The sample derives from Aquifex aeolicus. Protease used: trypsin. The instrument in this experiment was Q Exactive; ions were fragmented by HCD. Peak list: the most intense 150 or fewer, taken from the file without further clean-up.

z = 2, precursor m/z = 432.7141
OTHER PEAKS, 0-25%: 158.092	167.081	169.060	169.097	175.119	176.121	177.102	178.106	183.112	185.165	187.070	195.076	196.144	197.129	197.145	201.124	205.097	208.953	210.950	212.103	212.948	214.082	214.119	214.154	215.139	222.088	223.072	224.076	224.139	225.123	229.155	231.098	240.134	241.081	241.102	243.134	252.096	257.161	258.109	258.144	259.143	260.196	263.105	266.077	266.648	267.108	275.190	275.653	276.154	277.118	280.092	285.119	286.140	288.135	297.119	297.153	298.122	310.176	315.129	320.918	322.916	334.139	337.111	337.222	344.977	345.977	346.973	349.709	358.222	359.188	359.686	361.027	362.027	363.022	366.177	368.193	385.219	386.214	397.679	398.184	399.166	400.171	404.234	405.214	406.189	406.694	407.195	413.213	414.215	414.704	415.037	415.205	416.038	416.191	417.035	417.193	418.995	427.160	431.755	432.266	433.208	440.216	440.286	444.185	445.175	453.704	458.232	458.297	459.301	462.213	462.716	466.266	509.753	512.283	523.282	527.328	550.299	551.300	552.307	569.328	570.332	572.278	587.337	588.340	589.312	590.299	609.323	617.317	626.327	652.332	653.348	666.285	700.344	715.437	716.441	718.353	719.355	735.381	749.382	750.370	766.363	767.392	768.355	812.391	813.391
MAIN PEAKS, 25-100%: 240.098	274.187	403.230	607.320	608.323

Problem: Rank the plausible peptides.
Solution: EQGFEVR
Assignment confidence: 99%

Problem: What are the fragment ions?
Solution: 158.092 y1-NH3, 175.119 y1, 176.121 y1 13C, 177.102 int GF-CO, 178.106 int GF-CO 13C, 205.097 int GF, 240.098 b2-H2O, 241.081 b2-NH3, 241.102 b2-H2O 13C, 257.161 y2-NH3, 258.109 b2, 266.648 y4-H2O++, 274.187 y2, 275.190 y2 13C, 275.653 y4++, 276.154 y4++ 13C, 277.118 int FE, 297.119 b3-H2O, 298.122 b3-H2O 13C, 315.129 b3, 334.139 int GFE, 359.188 y6-H2O++, 359.686 y6-H2O++ 13C, 368.193 y6++, 385.219 y3-H2O, 403.230 y3, 404.234 y3 13C, 433.208 int GFEV, 444.185 b4-H2O, 445.175 b4-NH3, 550.299 y4, 551.300 y4 13C, 552.307 y4 13C2, 589.312 y5-H2O, 590.299 y5-NH3, 607.320 y5, 608.323 y5 13C, 609.323 y5 13C2, 718.353 y6-NH3, 719.355 y6-NH3 13C, 735.381 y6
Looks chimeric with: FKEPTLK, charge 2, m/z 431.76; its peaks: 260.196 y2, 405.214 b3, 458.297 y4, 587.337 y5, 715.437 y6